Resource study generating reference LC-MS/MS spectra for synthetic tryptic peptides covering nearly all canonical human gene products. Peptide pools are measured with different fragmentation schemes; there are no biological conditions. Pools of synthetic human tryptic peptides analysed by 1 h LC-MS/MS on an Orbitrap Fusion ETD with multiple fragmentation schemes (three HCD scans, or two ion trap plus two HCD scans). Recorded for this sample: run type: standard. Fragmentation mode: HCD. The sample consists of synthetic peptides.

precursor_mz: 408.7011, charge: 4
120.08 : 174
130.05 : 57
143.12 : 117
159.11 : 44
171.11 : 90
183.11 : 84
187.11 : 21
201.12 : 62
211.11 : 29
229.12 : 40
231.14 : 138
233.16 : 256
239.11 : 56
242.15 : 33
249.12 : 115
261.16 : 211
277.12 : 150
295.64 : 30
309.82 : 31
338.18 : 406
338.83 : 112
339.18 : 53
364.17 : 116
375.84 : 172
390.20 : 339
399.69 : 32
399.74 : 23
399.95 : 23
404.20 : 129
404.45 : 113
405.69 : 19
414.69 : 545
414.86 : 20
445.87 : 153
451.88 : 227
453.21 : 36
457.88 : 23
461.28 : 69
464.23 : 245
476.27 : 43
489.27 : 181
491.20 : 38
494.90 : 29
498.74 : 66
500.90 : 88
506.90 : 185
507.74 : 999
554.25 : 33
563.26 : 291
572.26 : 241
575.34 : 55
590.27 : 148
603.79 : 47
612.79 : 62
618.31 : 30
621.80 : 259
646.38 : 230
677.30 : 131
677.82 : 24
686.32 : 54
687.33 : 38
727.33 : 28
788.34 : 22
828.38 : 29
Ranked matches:
* LFEVESVTHHDYR 0.99
Modifications: none | Molecular formula: C73H106N20O23 | Monoisotopic mass: 1630.7740 Da | Error: +0.8 ppm | Cleavages seen: 11 of 12 | Neutral mass: 1630.775 Da | Order not fixed by the main ion series: Y12-R13
Matched peaks: y2 = 338.18, y3 = 453.21, y4 = 590.27, y4++ = 295.64, y5 = 727.33, y5++ = 364.17, y6 = 828.38, y6++ = 414.69, y7++ = 464.23, y7+++ = 309.82, y8++ = 507.74, y8+++ = 338.83, y9++ = 572.26, y10++ = 621.80, y11++ = 686.32, y11+++ = 457.88, y12+++ = 506.90, b2 = 261.16, b3 = 390.20, b4 = 489.27, b5 = 618.31, y6-H2O++ = 405.69, y8-H2O++ = 498.74, y9-H2O++ = 563.26, y10-H2O++ = 612.79, b6-H2O = 687.33, a2 = 233.16, a4 = 461.28, parent-H2O++++ = 404.20, parent-NH3++++ = 404.45, SV-CO internal = 159.11, VT-H2O internal = 183.11, SV internal = 187.11, VT internal = 201.12, EV-H2O internal = 211.11, EV internal = 229.12, TH internal = 239.11, FE-CO internal = 249.12, FE internal = 277.12, THHD internal = 491.20, immonium F = 120.08